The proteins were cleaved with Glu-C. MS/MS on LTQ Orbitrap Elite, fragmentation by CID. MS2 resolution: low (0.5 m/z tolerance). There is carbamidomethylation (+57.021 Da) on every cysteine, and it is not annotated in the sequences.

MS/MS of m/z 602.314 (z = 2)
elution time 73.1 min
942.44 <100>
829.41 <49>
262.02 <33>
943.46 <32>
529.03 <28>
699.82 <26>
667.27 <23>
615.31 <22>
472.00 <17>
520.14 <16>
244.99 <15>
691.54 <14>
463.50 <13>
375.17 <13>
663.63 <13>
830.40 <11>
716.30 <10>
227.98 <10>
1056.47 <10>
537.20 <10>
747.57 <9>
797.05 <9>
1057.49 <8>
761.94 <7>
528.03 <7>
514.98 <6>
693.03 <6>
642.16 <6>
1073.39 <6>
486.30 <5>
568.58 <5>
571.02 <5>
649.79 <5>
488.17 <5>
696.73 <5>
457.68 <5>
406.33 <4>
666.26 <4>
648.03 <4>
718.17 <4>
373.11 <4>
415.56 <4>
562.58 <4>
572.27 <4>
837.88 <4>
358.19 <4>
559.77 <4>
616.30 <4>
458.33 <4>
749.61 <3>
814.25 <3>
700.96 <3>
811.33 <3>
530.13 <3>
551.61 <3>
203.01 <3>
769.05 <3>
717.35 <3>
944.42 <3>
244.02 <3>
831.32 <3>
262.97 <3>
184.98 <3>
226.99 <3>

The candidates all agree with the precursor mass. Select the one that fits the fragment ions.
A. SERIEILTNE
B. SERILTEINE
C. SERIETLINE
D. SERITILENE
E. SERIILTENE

C

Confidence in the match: high
What each peak is: y2+ = 262.02, y3+ = 375.17, y4+ = 488.17, b3+ = 373.11, b4+ = 486.30, b5+ = 615.31, b6+ = 716.30, b7+ = 829.41, b8+ = 942.44, b8++ = 472.00, b9+ = 1056.47, b9++ = 529.03, y2-H2O+ = 244.02, y2-NH3+ = 244.99, y3-NH3+ = 358.19, y5-NH3+ = 572.27, b7-H2O+ = 811.33, b5+ 13C = 616.30, b6+ 13C = 717.35, b7+ 13C = 830.40, b8+ 13C = 943.46, b9+ 13C = 1057.49